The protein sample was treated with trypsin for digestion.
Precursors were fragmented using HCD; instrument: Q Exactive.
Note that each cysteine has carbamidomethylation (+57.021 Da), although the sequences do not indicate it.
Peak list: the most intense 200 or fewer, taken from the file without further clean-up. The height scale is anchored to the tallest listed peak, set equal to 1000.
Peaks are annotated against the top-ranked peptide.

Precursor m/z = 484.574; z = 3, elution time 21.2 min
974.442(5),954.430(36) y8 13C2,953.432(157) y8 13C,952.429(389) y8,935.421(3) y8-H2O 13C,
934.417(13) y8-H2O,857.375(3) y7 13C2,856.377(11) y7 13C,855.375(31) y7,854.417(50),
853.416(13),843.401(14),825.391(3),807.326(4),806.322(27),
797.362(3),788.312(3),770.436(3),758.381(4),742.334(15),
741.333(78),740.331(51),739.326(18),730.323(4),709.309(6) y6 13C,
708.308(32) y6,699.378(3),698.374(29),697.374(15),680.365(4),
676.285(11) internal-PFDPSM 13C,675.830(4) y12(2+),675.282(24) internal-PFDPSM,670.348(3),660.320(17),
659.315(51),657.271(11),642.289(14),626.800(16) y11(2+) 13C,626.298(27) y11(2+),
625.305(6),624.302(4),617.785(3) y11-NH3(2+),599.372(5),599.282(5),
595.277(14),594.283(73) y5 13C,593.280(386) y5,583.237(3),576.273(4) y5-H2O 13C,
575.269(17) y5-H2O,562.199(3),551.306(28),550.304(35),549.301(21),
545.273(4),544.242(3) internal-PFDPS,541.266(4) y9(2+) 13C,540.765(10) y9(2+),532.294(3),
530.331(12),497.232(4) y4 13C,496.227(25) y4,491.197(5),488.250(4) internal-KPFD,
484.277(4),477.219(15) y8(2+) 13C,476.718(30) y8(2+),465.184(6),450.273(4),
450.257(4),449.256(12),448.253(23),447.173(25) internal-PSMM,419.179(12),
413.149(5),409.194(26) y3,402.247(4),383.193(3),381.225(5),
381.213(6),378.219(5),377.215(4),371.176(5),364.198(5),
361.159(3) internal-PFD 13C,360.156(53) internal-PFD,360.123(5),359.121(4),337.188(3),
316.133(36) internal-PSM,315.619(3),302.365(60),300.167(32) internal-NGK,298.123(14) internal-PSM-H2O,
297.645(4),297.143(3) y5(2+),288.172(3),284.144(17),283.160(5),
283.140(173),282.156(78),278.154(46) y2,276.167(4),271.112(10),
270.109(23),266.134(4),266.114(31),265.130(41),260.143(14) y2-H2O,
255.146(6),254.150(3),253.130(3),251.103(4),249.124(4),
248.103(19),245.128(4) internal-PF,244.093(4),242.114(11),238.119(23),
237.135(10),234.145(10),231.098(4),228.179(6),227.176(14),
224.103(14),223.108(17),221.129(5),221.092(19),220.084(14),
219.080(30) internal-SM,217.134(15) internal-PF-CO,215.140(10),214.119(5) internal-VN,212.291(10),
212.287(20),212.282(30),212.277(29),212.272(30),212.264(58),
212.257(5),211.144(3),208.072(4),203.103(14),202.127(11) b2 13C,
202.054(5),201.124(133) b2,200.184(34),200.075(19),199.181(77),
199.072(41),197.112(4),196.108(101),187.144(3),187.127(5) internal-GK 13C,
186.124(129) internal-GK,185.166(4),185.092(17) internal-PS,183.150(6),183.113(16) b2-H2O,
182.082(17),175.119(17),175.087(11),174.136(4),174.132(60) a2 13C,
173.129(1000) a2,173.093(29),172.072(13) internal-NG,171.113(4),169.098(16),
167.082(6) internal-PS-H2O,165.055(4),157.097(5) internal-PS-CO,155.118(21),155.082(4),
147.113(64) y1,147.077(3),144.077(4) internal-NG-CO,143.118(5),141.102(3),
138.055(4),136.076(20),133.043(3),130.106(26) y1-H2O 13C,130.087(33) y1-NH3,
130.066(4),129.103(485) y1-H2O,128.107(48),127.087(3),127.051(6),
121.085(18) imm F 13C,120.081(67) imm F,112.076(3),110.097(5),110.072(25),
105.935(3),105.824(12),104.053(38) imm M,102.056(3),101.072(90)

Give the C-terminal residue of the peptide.
The residue is lysine (K).

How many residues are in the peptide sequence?
It has 13 residues.

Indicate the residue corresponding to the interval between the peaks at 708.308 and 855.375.
The observed gap, 147.067, agrees with the residue mass of phenylalanine (F), 147.068.

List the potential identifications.
TVNGKPFDPSMMK
Conf.: 99%

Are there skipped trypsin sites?
None were missed.